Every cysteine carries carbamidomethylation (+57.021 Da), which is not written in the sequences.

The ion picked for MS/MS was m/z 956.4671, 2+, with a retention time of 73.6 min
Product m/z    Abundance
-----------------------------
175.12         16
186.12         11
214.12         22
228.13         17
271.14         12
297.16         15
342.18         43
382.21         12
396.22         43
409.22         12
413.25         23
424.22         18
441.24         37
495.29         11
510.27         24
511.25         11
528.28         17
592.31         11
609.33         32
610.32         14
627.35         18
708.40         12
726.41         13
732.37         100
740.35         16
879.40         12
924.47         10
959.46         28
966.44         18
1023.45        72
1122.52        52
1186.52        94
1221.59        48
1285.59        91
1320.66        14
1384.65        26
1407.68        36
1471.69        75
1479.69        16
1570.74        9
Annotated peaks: [(175.12, "y1"), (186.12, "int VN-CO"), (214.12, "int VN"), (228.13, "b3"), (271.14, "int GVN"), (342.18, "b4"), (409.22, "y3"), (413.25, "a5"), (424.22, "b5-NH3"), (441.24, "b5"), (510.27, "b6-H2O"), (511.25, "b6-NH3"), (528.28, "b6"), (609.33, "b7-H2O"), (610.32, "b7-NH3"), (627.35, "b7"), (708.40, "b8-H2O"), (726.41, "b8"), (732.37, "y6"), (879.40, "y7"), (924.47, "precursor-CH4SO++"), (959.46, "y9-CH4SO"), (966.44, "y8"), (1023.45, "y9"), (1122.52, "y10-CH4SO"), (1186.52, "y10"), (1221.59, "y11-CH4SO"), (1285.59, "y11"), (1320.66, "y12-CH4SO"), (1384.65, "y12"), (1407.68, "y13-CH4SO"), (1471.69, "y13"), (1570.74, "y14")]
Leading candidate: AGVNVSVVYGSM[Oxidation]PPEAYR (almost certain, 99%)
Elemental formula: C84H130N22O27S
Calculated mass: 1910.9196 Da
Precursor error: -0.0 ppm
Backbone bonds with an ion: 12 of 17
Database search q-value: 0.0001
Protein match: coproporphyrinogen oxidase (AXG93_1615s1590, A0A176VWI0)
Residues: 167-184
Species: Marchantia polymorpha
Measured neutral mass: 1910.920 Da
Residues the ladder does not order: A1-V3, P13-E15, A16-Y17

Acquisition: The sample under study is from Marchantia polymorpha. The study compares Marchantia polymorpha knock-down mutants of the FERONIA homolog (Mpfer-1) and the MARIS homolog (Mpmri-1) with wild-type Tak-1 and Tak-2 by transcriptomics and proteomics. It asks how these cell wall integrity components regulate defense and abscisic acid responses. Sample conditions: run type: fraction series; material: thallus with rhizoids; pooled conditions: Tak-1, Tak-2, Mpfer-1, Mpmri-1; extract: strong cation exchange fractionation; fraction: SCX fraction 5. Cleaved with trypsin. Spectra were acquired by HCD fragmentation; the instrument was Q Exactive Plus.